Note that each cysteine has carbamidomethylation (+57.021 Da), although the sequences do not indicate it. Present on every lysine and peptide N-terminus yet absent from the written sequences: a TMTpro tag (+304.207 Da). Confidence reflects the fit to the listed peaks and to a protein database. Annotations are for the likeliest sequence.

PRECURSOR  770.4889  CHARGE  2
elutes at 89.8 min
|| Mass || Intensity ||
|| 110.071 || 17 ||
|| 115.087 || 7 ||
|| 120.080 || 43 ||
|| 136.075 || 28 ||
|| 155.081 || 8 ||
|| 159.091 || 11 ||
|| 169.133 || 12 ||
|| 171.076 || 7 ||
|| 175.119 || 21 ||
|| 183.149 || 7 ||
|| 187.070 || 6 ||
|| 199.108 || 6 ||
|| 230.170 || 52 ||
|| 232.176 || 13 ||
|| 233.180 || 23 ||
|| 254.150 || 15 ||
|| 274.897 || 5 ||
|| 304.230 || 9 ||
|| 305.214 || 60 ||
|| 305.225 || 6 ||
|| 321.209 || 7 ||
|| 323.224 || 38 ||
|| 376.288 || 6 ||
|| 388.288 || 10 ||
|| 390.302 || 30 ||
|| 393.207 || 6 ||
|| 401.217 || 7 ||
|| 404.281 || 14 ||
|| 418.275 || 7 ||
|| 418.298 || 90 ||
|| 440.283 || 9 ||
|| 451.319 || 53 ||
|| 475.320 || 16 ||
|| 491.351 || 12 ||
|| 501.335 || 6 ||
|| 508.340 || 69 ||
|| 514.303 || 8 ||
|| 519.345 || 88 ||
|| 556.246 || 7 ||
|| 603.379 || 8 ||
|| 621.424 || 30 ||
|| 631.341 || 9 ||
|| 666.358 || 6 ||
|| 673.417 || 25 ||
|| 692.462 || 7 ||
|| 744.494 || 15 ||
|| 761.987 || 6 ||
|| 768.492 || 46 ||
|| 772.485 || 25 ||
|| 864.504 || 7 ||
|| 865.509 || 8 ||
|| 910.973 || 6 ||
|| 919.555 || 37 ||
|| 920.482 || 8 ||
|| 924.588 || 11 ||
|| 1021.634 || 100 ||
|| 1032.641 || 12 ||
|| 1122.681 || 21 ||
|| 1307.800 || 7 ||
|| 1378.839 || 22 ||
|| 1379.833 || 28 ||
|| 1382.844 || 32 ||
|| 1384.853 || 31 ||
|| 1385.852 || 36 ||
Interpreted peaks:
451.319	y(1)
508.340	y(2)
621.424	y(3)
768.492	y(4)
924.588	y(6)
1021.634	y(7)
1122.681	y(8)
418.298	b(1)
519.345	b(2)
673.417	b(4)
772.485	b(5)
919.555	b(6)
1032.641	b(7)
501.335	b(2)-H2O
390.302	a(1)
491.351	a(2)
744.494	a(5)
155.081	internal-PG
199.108	internal-TP
254.150	internal-PGV
401.217	internal-PGVF
514.303	internal-PGVFI
120.080	imm(F)
305.214	whole tag
First choice: LTPGVFIGK
Estimated probability: 99%
Modified residues: only the fixed ones; Elemental formula: C61[13C]14H124N12[15N]4O17; Calculated monoisotopic mass: 1538.9681 Da; Matched intensity: 59%; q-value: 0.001; Precursor neutral mass: 1538.963 Da

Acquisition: The sample analysed here came from Homo sapiens. The digestion used trypsin. Instrument: Orbitrap Exploris 480 (fragmentation by HCD).